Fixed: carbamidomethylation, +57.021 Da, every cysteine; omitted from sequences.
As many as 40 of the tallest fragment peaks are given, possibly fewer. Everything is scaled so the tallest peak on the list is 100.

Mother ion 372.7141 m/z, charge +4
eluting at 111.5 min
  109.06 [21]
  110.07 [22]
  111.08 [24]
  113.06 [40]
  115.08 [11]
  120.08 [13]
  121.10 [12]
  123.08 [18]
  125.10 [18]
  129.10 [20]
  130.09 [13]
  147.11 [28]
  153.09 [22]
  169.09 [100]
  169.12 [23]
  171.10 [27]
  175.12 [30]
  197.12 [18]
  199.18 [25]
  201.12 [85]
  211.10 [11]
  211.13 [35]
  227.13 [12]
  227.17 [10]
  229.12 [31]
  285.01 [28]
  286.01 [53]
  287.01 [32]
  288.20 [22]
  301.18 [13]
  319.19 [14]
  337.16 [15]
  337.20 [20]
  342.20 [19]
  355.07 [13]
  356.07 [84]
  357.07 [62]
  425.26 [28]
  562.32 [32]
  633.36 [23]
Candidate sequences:
1) DIILATDLAHHLR	0.99
Mods: none
Calculated mass: 1486.8256 Da
Cleavages seen: 7 of 12
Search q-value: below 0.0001
Neutral mass: 1486.827 Da
Peak annotations: a(2) 201.12 | y(4) 562.32 | b(2) 229.12 | y(1) 175.12 | y(3) 425.26 | y(5) 633.36 | H immonium 110.07 | y(2) 288.20 | b(3) 342.20

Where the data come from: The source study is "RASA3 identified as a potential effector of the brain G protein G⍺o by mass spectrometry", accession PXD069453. Derived from Mus musculus. Conditions of this sample: material: whole brain lysate immunoprecipitate; treatment: anti-Gαo IP, GTPγS; dose: 100 µM nucleotide; extract: gel plug in-gel tryptic digest. Protein cleavage by trypsin. Which instrument and fragmentation? Q Exactive Plus and HCD.